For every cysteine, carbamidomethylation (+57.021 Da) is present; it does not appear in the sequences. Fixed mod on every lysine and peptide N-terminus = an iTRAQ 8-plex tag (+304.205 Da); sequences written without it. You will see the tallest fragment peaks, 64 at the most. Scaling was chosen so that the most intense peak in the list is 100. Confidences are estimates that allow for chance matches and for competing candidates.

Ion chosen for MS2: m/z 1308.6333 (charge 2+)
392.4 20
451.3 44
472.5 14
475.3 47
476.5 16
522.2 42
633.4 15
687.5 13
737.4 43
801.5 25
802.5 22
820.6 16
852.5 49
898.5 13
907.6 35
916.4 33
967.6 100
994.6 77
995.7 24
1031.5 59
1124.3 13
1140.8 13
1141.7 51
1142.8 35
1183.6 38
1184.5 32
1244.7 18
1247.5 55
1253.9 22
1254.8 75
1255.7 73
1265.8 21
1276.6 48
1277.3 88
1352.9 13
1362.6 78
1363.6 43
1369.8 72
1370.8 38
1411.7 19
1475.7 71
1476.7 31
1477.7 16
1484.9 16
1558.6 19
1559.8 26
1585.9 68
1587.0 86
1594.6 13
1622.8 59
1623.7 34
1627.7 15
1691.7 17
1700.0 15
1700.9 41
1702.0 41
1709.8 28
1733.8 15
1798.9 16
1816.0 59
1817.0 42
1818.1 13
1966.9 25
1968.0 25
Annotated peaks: 451.3 [y1], 820.6 [y5], 907.6 [y6], 994.6 [y7], 1141.7 [y8], 1254.8 [y9], 1369.8 [y10], 1484.9 [y11], 1585.9 [y12], 1700.9 [y13], 1816.0 [y14], 392.4 [b1], 801.5 [b4], 916.4 [b5], 1031.5 [b6], 1247.5 [b8], 1362.6 [b9], 1475.7 [b10], 1622.8 [b11], 1709.8 [b12], 1966.9 [b15], 633.4 [y3-NH3], 1798.9 [y14-NH3], 898.5 [b5-H2O], 1691.7 [b12-H2O], 995.7 [y7 13C], 1142.8 [y8 13C], 1255.7 [y9 13C], 1363.6 [b9 13C], 1370.8 [y10 13C], 1476.7 [b10 13C], 1623.7 [b11 13C], 1702.0 [y13 13C], 1817.0 [y14 13C], 1968.0 [b15 13C]
Peptide: SM[Oxidation]FDDDTDDIFSSGLQAK
Confidence: 99%
Modified residues: oxidation on M2; Calculated mass: 2615.2522 Da; Intensity explained: 62%; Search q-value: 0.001; Residues the ladder does not order: M2-D4, G14-L15, Q16-A17

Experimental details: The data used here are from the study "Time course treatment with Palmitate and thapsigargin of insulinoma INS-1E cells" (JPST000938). The specimen is from Rattus rattus. Sample conditions: material: INS-1E insulinoma cells; strain: INS-1E. Proteins were cut into peptides with trypsin. Setup: LTQ Orbitrap Velos, CID. Fragments were measured at unit resolution, so match them within 0.5 m/z.